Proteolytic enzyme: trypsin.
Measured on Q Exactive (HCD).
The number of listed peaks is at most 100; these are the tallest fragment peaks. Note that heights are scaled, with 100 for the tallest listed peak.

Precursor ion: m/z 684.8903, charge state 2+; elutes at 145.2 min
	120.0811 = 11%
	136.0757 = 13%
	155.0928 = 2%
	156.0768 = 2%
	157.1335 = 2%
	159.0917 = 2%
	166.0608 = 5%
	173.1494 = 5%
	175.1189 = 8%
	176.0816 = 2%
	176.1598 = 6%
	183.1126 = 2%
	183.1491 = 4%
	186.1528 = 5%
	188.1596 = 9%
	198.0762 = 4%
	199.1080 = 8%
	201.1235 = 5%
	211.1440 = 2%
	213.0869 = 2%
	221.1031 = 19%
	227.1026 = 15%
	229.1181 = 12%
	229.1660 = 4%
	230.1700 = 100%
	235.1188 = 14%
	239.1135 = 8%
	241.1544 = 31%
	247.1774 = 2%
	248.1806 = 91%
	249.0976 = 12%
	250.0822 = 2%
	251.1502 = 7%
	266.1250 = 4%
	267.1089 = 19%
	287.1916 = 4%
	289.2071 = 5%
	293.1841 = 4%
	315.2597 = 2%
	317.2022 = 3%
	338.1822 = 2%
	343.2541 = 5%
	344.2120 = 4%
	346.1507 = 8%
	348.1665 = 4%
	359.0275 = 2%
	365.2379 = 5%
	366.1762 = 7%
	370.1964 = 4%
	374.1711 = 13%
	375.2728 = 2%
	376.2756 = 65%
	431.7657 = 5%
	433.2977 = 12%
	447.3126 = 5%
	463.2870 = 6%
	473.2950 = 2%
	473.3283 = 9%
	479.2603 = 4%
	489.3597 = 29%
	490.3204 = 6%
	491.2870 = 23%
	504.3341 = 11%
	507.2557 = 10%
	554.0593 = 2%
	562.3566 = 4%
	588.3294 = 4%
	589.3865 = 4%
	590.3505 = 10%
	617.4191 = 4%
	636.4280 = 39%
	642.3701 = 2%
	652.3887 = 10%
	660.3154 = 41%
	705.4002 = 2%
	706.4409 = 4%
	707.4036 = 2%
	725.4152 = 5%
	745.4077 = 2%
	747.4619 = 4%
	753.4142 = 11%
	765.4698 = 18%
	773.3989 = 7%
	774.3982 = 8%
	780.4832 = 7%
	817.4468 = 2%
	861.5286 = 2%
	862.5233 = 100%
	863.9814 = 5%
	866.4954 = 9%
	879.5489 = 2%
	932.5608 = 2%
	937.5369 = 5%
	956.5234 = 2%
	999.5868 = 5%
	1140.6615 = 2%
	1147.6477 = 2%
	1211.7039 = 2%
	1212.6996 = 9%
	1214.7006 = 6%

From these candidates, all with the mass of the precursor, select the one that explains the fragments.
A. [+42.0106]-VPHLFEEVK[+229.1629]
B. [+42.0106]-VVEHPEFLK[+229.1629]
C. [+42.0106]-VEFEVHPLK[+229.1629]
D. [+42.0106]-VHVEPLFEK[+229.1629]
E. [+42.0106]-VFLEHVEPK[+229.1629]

Choice B, [+42.0106]-VVEHPEFLK[+229.1629]. Ion types: b and y; matched: 1 for A, 10 for B, 2 for C, 6 for D and 2 for E.

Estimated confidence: confident, 99%
Assigned peaks:
m/z 120.0811: imm(F)
m/z 230.1700: cleaved tag
m/z 241.1544: b2
m/z 348.1665: internal VEH-H2O
m/z 366.1762: internal VEH
m/z 370.1964: b3
m/z 374.1711: internal PEF
m/z 376.2756: y1
m/z 431.7657: y5^2
m/z 479.2603: a4
m/z 489.3597: y2
m/z 491.2870: y6-H2O^2
m/z 507.2557: b4
m/z 636.4280: y3
m/z 747.4619: y4-H2O
m/z 765.4698: y4
m/z 862.5233: y5
m/z 999.5868: y6